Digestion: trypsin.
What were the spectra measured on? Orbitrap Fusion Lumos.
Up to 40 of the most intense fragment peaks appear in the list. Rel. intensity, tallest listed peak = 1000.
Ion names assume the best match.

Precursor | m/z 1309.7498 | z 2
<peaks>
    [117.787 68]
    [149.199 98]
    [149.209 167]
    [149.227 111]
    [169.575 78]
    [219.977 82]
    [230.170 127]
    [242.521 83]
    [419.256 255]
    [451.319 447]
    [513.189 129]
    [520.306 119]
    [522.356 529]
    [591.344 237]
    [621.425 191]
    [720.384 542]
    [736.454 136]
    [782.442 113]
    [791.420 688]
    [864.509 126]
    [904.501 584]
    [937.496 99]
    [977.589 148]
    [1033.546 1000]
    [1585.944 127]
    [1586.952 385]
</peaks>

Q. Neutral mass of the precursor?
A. Neutral mass: 2617.485 Da; formula: (m/z − 1.00728) × 2.

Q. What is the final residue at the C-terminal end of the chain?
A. That is lysine (K).

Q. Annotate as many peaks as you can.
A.
b1 419.256
y1 451.319
b2 520.306
y2 522.356
b3 591.344
y3 621.425
b4 720.384
y4 736.454
b5 791.420
y5 864.509
b6 904.501
y6 977.589
b7 1033.546
y12 1585.944

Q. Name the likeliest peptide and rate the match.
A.
#1 (tmtpro)-NTAEALEPSPTLILQDVAK(tmtpro) 99%

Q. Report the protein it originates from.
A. Tumor-associated glycoprotein E4 (Pvr, Q60977), residues 154 to 172.

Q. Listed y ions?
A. y1, y2, y3, y4, y5, y6 and y12.

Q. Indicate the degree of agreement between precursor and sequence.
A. Theoretical m/z = 1309.7485, thus error = +1.0 ppm.

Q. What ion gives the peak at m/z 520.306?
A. The peak at m/z 520.306 comes from b2, that is, the first 2 residues (NT), charge 1+.